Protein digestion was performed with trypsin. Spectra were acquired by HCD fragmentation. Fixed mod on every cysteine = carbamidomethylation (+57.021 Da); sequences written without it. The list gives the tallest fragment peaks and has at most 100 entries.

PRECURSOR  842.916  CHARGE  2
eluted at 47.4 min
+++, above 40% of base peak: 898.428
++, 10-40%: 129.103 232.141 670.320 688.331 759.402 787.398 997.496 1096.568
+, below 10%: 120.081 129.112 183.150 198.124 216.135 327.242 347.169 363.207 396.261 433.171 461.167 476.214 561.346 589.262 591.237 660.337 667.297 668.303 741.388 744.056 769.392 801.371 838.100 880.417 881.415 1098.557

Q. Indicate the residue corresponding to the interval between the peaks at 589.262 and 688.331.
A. The separation is 99.069, consistent with valine (V) at residue mass 99.068.

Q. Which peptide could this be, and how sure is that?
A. (-17.03)-QDFSKVVPPLDEDGR
Certainty: near certain

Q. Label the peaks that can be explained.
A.
y8+: 898.428
y9+: 997.496
b6+: 688.331
b7+: 787.398
b6-H2O+: 670.320
y10+: 1096.568
y2+: 232.141
a7+: 759.402
internal SK: 216.135
y4+: 476.214
b5+: 589.262
b4+: 461.167
y7+: 801.371
a6+: 660.337
b7-H2O+: 769.392
y8-H2O+: 880.417
internal KVV: 327.242
internal SK-H2O: 198.124
immonium F: 120.081
a4+: 433.171
internal PPLDED: 667.297
y5+: 591.237
y3+: 347.169

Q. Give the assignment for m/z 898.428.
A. Ion: y8+. m/z: 898.428. Corresponds to the last 8 residues (PPLDEDGR), charge 1+.

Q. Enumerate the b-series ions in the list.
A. b4, b5, b6 and b7.